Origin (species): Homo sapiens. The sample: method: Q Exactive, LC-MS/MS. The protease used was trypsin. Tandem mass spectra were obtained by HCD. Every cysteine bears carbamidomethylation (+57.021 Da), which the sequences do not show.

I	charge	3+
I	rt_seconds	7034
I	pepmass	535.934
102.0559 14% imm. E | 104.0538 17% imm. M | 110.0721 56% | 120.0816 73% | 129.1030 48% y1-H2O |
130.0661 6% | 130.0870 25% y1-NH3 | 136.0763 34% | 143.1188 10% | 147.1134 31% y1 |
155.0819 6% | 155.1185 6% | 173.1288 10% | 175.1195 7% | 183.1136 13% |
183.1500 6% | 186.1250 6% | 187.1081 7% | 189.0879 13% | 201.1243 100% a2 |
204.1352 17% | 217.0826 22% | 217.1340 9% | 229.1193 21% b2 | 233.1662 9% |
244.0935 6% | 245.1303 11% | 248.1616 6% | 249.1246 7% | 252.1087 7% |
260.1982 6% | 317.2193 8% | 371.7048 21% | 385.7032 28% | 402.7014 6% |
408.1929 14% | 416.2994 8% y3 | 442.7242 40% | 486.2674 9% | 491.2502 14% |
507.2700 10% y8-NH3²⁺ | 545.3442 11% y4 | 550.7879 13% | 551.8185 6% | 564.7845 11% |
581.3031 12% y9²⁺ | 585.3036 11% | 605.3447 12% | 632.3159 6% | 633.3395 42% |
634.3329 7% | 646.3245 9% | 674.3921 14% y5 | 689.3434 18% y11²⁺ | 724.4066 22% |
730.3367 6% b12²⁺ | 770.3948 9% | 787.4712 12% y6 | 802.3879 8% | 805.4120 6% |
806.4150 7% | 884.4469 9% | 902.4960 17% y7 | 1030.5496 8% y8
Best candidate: N[+0.9840]LSEMQDLEEIRK (99%)
Chemical formula: C66H112N18O26S | Calculated monoisotopic mass: 1604.7716 Da | Bonds covered: 9 of 12 | Protein's organism: Homo sapiens | Order not shown by the fragments: N1-L2, S3-E4, I11-R12